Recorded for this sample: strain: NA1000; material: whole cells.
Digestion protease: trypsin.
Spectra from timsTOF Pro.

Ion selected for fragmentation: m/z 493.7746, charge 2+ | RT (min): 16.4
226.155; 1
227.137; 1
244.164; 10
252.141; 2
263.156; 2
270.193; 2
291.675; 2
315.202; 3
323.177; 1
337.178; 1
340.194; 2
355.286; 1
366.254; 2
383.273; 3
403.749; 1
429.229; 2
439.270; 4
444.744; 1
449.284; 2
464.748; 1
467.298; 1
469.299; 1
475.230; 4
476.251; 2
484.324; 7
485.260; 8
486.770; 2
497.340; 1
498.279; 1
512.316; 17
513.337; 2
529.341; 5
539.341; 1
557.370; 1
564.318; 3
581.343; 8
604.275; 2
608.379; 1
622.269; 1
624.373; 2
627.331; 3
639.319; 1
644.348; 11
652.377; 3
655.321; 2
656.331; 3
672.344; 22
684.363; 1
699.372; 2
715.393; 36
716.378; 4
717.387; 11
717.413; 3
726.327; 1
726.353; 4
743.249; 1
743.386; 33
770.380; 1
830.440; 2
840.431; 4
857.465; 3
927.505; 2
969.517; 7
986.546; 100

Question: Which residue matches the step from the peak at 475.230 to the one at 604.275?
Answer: A residue mass of 129.043, that of glutamate (E), matches the observed gap of 129.045.

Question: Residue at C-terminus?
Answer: Lysine [K].

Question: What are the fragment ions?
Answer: 226.155 (y2-H2O) | 227.137 (y2-NH3) | 244.164 (y2) | 270.193 (b2) | 315.202 (y3) | 355.286 (a3) | 366.254 (b3-NH3) | 383.273 (b3) | 475.230 (y4) | 484.324 (a4) | 485.260 (p-NH3++) | 512.316 (b4) | 604.275 (y5) | 644.348 (a5) | 655.321 (b5-NH3) | 672.344 (b5) | 715.393 (a6) | 726.353 (b6-NH3) | 743.386 (b6) | 830.440 (y7) | 840.431 (b7) | 986.546 (p)

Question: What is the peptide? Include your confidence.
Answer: RIIEC(cam)APK 99%

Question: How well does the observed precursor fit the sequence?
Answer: The m/z calculates to 493.7762, so the error is -3.3 ppm.

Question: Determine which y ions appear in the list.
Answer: y2, y3, y4, y5 and y7.

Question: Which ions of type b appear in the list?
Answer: b2, b3, b4, b5, b6 and b7.

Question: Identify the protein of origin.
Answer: Small ribosomal subunit protein uS17 (rpsQ, B8H4E3), residues 58 to 65.